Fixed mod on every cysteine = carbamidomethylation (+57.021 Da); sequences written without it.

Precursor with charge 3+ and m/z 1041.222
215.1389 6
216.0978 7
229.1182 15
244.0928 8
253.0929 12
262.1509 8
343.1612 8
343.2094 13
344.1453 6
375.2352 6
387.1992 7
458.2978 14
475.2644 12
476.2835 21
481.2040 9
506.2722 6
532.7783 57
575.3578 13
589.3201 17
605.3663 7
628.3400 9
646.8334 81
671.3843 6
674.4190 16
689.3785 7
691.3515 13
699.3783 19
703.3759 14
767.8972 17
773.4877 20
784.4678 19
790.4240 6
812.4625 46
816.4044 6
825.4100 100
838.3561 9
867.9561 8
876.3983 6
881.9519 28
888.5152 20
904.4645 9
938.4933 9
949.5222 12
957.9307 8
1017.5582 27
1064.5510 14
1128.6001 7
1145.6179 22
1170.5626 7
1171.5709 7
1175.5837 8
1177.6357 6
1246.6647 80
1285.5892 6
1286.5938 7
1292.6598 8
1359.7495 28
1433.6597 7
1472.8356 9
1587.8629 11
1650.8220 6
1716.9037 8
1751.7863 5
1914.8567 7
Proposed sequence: RTEIGAAIHDIDIEDLITQEDVVVTLSR
Reliability: almost certain
Modifications: none
Cleavages seen: 21 of 27
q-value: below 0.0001
Protein: DNA gyrase subunit A (gyrA, B6EN41)
Position in protein: 523-550
Taxon: Aliivibrio salmonicida
Matched peaks:
215.1389 6 internal IT
216.0978 7 unknown
229.1182 15 internal DI
244.0928 8 unknown
253.0929 12 internal HD
262.1509 8 y2
343.1612 8 unknown
343.2094 13 unknown
344.1453 6 internal DID
375.2352 6 y3
387.1992 7 b3
458.2978 14 unknown
475.2644 12 b9 2+
476.2835 21 y4
481.2040 9 internal HDID
506.2722 6 unknown
532.7783 57 b10 2+
575.3578 13 unknown
589.3201 17 b11 2+
605.3663 7 unknown
628.3400 9 b6
646.8334 81 b12 2+
671.3843 6 a7
674.4190 16 y6
689.3785 7 unknown
691.3515 13 unknown
699.3783 19 b7
703.3759 14 b13 2+
767.8972 17 b14 2+
773.4877 20 y7
784.4678 19 a8
790.4240 6 unknown
812.4625 46 b8
816.4044 6 b15-H2O 2+
825.4100 100 b15 2+
838.3561 9 unknown
867.9561 8 unknown
876.3983 6 unknown
881.9519 28 b16 2+
888.5152 20 y8
904.4645 9 unknown
938.4933 9 b17 2+
949.5222 12 b9
957.9307 8 unknown
1017.5582 27 y9
1064.5510 14 b10
1128.6001 7 y10-NH3
1145.6179 22 y10
1170.5626 7 unknown
1171.5709 7 unknown
1175.5837 8 unknown
1177.6357 6 b11
1246.6647 80 y11
1285.5892 6 unknown
1286.5938 7 unknown
1292.6598 8 b12
1359.7495 28 y12
1433.6597 7 unknown
1472.8356 9 y13
1587.8629 11 y14
1650.8220 6 unknown
1716.9037 8 y15
1751.7863 5 unknown
1914.8567 7 unknown

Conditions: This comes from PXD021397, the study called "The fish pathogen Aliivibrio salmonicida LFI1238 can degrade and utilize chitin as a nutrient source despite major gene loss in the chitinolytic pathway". Sample species: Aliivibrio salmonicida LFI1238. Sample conditions: strain: LFI1238; medium: minimal medium with 1% beta-chitin as sole carbon source; time: mid-exponential phase. Cleaved with trypsin. The measurements used Q Exactive as the mass spectrometer and HCD for fragmentation.